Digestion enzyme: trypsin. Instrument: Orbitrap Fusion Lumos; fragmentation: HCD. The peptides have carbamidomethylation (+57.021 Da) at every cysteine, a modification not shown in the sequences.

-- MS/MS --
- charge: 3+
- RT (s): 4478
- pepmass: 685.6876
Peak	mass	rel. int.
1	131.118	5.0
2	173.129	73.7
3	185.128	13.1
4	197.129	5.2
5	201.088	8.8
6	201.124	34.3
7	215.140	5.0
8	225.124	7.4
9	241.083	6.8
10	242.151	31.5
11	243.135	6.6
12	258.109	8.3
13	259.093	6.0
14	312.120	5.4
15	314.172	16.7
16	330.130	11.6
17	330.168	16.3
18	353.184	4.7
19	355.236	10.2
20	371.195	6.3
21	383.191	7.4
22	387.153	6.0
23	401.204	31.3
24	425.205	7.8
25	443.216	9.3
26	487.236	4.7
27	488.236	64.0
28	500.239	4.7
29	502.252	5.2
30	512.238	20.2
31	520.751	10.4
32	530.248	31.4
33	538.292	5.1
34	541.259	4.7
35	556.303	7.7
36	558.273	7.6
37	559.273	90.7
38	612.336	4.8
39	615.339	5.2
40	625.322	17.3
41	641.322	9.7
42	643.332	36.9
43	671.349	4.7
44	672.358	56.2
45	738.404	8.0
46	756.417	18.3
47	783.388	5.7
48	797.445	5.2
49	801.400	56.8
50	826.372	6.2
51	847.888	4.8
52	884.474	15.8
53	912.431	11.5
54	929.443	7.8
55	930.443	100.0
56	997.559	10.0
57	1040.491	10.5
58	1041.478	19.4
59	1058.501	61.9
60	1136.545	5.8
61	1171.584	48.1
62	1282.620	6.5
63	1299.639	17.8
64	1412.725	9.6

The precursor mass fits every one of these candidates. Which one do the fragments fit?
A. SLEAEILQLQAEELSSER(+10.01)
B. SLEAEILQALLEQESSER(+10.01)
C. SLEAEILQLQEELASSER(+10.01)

Candidate C: SLEAEILQLQEELASSER(+10.01). Compare the matched b and y ions: 16 for A, 13 for B and 19 for C.

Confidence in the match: 0.99
Fragment assignments:
| m/z | ion |
|---|---|
| 173.129 | a2 |
| 185.128 | y1 |
| 201.088 | internal-EA |
| 201.124 | b2 |
| 215.140 | internal-LE-28 |
| 225.124 | internal-LE-18 |
| 241.083 | internal-EE-18 |
| 242.151 | internal-LQ |
| 243.135 | internal-LE |
| 258.109 | internal-QE |
| 259.093 | internal-EE |
| 312.120 | internal-EAE-18 |
| 314.172 | y2 |
| 330.130 | internal-EAE |
| 330.168 | b3 |
| 353.184 | internal-LQE-18 |
| 355.236 | internal-ILQ |
| 371.195 | internal-LQE |
| 383.191 | b4-18 |
| 387.153 | internal-QEE |
| 401.204 | b4 |
| 443.216 | internal-LEAE |
| 488.236 | y4 |
| 500.239 | internal-LQEE |
| 502.252 | a5 |
| 512.238 | b5-18 |
| 520.751 | y9-18^2 |
| 530.248 | b5 |
| 541.259 | y5-18 |
| 559.273 | y5 |
| 615.339 | a6 |
| 625.322 | b6-18 |
| 641.322 | y11-18^2 |
| 643.332 | b6 |
| 672.358 | y6 |
| 738.404 | b7-18 |
| 756.417 | b7 |
| 783.388 | y7-18 |
| 801.400 | y7 |
| 884.474 | b8 |
| 912.431 | y8-18 |
| 930.443 | y8 |
| 997.559 | b9 |
| 1040.491 | y9-18 |
| 1041.478 | y9-17 |
| 1058.501 | y9 |
| 1171.584 | y10 |
| 1282.620 | y11-17 |
| 1299.639 | y11 |
| 1412.725 | y12 |